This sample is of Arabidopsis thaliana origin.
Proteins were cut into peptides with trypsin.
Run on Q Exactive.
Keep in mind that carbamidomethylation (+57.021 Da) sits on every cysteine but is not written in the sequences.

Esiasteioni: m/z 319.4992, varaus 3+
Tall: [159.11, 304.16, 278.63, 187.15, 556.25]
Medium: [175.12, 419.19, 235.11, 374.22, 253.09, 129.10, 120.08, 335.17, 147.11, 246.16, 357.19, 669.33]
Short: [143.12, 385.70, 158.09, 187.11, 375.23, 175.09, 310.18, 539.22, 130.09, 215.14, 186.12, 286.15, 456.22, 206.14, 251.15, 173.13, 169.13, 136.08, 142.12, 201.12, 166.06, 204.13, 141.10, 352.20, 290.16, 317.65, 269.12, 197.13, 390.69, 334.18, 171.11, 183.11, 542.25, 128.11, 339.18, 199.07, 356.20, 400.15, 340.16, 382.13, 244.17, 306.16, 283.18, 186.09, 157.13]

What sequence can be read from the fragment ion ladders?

The 3+ precursor at m/z 319.4992 corresponds to a neutral mass of 955.476 Da.

y-ion series, C-terminus onward, starting at 19.018 (water plus a proton):
y1 175.12: +156.10 = R
y2 304.16: +129.04 = E
y3 419.19: +115.03 = D
y4 556.25: +137.06 = H
y5 669.33: +113.08 = L/I
Step from the final y ion to the whole peptide (MH+): 287.15 = possibly M + R (order not shown)

Result: [287.15 Da]LHDER, incomplete where a mass is shown. L = Leu or Ile.

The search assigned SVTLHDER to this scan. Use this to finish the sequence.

SVT weighs 287.148, for the gap of 287.15.
Total: 955.472 Da calculated, 955.476 Da from the precursor.

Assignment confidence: 99%
What each peak is: 175.12: y1, 304.16: y2, 419.19: y3, 556.25: y4, 278.63: y4 2+, 669.33: y5, 335.17: y5 2+, 385.70: y6 2+, 187.11: b2, 158.09: y1-NH3, 286.15: y2-H2O, 539.22: y4-NH3, 159.11: a2, 173.13: int VT-CO, 183.11: int VT-H2O, 187.15: int TL-CO, 197.13: int TL-H2O, 201.12: int VT, 215.14: int TL, 251.15: int LH, 253.09: int HD, 352.20: int TLH